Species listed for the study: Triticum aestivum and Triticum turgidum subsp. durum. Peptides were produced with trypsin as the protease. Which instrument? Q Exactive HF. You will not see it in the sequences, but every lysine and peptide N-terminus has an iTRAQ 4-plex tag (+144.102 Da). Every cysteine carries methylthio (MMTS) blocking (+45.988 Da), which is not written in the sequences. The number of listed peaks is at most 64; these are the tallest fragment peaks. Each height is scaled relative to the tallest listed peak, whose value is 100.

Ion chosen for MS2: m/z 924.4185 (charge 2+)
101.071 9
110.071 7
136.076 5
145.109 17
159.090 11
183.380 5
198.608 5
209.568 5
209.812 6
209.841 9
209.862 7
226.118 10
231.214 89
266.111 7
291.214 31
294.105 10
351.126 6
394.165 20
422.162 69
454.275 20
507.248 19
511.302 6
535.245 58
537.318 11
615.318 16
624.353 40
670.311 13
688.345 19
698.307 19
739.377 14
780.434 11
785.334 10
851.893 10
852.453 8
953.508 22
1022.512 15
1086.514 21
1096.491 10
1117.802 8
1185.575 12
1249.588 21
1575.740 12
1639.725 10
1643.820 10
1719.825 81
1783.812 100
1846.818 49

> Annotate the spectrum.
291.214 y1+ +K; 454.275 y2+ +Y; 688.345 y4+ +SM[Oxidation]; 294.105 b1+ +C; 351.126 b2+ +G; 422.162 b3+ +A; 535.245 b4+ +L; 698.307 b5+ +Y; 785.334 b6+ +S; 852.453 y6-CH4SO+; 1086.514 y8-CH4SO+; 1249.588 y9-CH4SO+; 1096.491 b9-CH4SO+; 266.111 a1+; 394.165 a3+; 507.248 a4+; 670.311 a5+; 136.076 imm(Y); 145.109 cleaved tag

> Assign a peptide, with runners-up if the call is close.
{"CGALYSM[Oxidation]LDSM[Oxidation]YK": "99%"}

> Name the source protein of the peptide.
Alpha-amylase inhibitor 0.19 (P01085, Triticum aestivum), residues 54 to 66 (shared; other genes: 31).

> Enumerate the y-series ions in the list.
y1, y2 and y4.